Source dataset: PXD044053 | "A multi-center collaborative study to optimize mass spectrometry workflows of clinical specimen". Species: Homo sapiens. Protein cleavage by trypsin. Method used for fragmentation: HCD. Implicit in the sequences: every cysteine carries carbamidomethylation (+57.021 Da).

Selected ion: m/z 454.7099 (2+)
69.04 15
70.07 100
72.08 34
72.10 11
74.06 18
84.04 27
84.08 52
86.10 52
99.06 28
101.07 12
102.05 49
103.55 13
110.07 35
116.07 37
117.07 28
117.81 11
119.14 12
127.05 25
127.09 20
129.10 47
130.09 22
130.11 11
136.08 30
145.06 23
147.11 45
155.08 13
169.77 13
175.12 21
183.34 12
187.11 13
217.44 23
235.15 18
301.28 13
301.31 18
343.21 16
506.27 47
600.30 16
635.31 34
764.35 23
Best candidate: GSEEYRAP
Conf.: 0.99
Calculated mass: 907.4036 Da
Intensity explained: 44%
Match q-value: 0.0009
Protein match: Secretogranin-1 (CHGB, P05060)
Taxon: Homo sapiens
Observed mass: 907.405 Da
Cleavage: one end was not made by the enzyme
Order taken from the database: G1-S2
Annotated peaks: immonium P 70.07; immonium E-H2O 84.04; immonium E 102.05; y1 116.07; a2 117.07; b2-H2O 127.05; immonium Y 136.08; b2 145.06; y2 187.11; y3 343.21; y4 506.27; y5 635.31; y6 764.35